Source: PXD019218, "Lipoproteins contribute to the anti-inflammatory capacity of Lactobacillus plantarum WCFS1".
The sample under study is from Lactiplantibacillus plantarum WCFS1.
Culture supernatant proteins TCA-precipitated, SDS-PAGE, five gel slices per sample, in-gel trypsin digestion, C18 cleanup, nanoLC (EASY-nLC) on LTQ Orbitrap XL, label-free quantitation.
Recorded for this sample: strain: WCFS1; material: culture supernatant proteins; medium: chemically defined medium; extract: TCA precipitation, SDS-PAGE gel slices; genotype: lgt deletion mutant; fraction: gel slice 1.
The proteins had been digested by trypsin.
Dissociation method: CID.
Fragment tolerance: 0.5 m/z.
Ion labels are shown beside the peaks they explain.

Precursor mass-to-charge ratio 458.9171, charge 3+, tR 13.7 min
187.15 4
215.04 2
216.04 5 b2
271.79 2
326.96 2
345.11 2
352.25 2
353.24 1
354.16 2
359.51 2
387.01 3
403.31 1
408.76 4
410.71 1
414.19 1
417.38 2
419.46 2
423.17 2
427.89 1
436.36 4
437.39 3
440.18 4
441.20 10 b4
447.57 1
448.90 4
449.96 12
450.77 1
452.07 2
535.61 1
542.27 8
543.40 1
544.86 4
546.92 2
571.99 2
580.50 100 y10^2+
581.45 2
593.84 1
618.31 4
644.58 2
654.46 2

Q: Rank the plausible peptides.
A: {"TNPKTYQPALNK": "probable, 90%"}

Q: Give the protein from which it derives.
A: Lipoprotein, FMN-binding protein (lp_1070, F9UMN8), residues 245 to 256.

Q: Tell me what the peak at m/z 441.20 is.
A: The peak at m/z 441.20 belongs to b4, i.e. the first 4 residues (TNPK), charge 1+.

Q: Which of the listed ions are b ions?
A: b2 and b4.

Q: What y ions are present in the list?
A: y10.